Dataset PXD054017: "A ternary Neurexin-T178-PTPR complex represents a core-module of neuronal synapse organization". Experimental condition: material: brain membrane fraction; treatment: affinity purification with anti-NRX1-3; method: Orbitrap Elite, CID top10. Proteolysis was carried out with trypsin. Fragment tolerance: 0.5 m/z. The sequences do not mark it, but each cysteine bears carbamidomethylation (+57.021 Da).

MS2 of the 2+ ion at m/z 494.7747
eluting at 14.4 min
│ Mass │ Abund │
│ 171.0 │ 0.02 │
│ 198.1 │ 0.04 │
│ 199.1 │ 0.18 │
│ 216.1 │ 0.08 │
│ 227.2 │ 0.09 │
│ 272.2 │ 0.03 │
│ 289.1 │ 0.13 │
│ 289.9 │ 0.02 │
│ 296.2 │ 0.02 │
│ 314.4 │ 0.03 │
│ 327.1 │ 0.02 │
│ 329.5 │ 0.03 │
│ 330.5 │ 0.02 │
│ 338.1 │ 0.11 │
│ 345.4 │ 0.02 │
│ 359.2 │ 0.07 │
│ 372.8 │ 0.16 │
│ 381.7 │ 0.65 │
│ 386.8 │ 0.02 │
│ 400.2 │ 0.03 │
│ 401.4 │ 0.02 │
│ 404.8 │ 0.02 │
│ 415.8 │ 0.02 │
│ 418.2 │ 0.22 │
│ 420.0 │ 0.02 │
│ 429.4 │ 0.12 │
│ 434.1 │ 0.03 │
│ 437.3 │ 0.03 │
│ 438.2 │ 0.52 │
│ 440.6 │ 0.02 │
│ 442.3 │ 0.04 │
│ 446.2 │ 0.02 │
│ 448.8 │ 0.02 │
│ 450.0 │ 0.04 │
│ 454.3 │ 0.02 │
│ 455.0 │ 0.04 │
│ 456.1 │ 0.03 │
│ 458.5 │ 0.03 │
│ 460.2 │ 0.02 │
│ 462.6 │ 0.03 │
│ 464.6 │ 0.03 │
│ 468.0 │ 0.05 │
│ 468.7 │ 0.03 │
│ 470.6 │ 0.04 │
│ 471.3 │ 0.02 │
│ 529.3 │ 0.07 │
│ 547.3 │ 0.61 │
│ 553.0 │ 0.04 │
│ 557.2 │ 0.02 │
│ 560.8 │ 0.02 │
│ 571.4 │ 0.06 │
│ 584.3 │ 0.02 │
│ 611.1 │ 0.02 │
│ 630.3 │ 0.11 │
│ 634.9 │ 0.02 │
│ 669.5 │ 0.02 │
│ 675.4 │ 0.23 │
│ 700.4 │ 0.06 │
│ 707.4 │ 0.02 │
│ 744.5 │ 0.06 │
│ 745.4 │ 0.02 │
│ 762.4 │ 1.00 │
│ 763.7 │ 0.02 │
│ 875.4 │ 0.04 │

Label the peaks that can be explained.
289.1,y3 +GGR
418.2,y4 +E
547.3,y5 +E
675.4,y6 +K
338.1,y6²⁺
762.4,y7 +S
381.7,y7²⁺
875.4,y8 +L
438.2,y8²⁺
227.2,b2 +IL
442.3,b4 +SK
571.4,b5 +E
700.4,b6 +E
272.2,y3-NH3
400.2,y4-H2O
529.3,y5-H2O
372.8,y7-H2O²⁺
429.4,y8-H2O²⁺
199.1,a2

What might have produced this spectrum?
1. ILSKEEGGR (0.99)